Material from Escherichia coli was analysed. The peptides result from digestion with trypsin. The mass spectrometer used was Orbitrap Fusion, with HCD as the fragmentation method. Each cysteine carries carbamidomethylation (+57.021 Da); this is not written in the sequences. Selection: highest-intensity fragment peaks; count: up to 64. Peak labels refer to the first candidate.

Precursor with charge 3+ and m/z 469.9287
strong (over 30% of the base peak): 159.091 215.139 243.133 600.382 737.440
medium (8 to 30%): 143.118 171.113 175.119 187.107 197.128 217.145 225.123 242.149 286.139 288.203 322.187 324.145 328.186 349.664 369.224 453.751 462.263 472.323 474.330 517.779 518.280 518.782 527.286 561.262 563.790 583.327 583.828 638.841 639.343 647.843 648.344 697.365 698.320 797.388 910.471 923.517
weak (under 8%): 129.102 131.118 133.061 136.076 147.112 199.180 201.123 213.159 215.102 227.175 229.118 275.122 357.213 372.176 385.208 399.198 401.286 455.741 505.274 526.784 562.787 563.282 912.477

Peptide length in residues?
Its length is 11 residues.

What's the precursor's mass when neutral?
Computed: 1406.764 Da. Method: (m/z − 1.00728) × 3.

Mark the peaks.
y1 +R = 175.119, y2 +L = 288.203, y3 +L = 401.286, y4 +A = 472.323, y5 +Q = 600.382, y6 +H = 737.440, y6^2 = 369.224, y7 +W = 923.517, y7^2 = 462.263, y8^2 +E = 526.784, y9^2 +L = 583.327, y10^2 +E = 647.843, b2 +LE = 243.133, y7-NH3^2 = 453.751, y8-H2O^2 = 517.779, y10-H2O^2 = 638.841, b2-H2O = 225.123, a2 = 215.139, LL-CO internal = 199.180, LL internal = 227.175, WH internal = 324.145, ELE internal = 372.176, imm W = 159.091, y8-H2O^2 iso1 = 518.280, y8-H2O^2 iso2 = 518.782, y9^2 iso1 = 583.828, y10^2 iso1 = 648.344

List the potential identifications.
LELEWHQALLR, 0.99
Likely interfering peptide: LGLDVLVHGEAER, 3+, precursor 469.92. Ions: b2 = 171.113, y5 = 561.262, y6 = 698.320, y7 = 797.388, y8 = 910.471